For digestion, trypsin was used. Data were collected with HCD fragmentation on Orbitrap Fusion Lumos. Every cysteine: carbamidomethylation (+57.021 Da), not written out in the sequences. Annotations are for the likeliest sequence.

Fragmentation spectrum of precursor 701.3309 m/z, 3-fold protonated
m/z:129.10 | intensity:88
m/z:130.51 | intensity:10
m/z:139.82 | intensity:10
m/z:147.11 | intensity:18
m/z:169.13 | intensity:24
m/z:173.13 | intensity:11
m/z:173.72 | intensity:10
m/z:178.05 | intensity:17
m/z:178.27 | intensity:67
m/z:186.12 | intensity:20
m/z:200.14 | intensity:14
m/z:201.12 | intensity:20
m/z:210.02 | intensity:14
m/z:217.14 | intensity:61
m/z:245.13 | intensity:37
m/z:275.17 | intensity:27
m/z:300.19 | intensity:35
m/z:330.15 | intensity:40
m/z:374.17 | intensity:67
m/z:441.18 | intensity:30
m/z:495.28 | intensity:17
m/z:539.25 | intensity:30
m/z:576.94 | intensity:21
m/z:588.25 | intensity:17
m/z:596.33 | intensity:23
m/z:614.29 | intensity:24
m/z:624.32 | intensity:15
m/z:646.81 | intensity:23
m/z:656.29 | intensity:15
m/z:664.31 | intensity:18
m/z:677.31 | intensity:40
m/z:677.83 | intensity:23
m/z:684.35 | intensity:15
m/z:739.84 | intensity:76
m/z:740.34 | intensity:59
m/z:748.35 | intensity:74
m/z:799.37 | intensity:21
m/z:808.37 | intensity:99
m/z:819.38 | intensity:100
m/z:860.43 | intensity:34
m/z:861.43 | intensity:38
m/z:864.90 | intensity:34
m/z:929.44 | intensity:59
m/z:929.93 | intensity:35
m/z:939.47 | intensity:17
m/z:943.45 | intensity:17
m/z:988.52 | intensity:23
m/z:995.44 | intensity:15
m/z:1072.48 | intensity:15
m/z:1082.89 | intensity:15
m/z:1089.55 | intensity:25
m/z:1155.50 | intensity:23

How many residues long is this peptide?
22 amino acid residues.

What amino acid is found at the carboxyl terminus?
Lysine (K)

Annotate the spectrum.
819.38 y9+, 808.37 y18++, 129.10 y1-H2O+, 739.84 y17++, 748.35 y8+, 374.17 b3+, 217.14 a2+, 929.44 y20++, 330.15 y7-H2O++, 677.31 y7+, 245.13 b2+, 864.90 y19++, 275.17 y3+, 677.83 b14++, 1155.50 b12+, 646.81 y15++, 799.37 b17++, 576.94 y19+++, 186.12 int(GK), 201.12 y2-NH3+, 147.11 y1+, 624.32 b5+, 200.14 y2-H2O+

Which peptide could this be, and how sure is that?
  LMELHGEGGSSGKAAGDETGAK, probability 0.99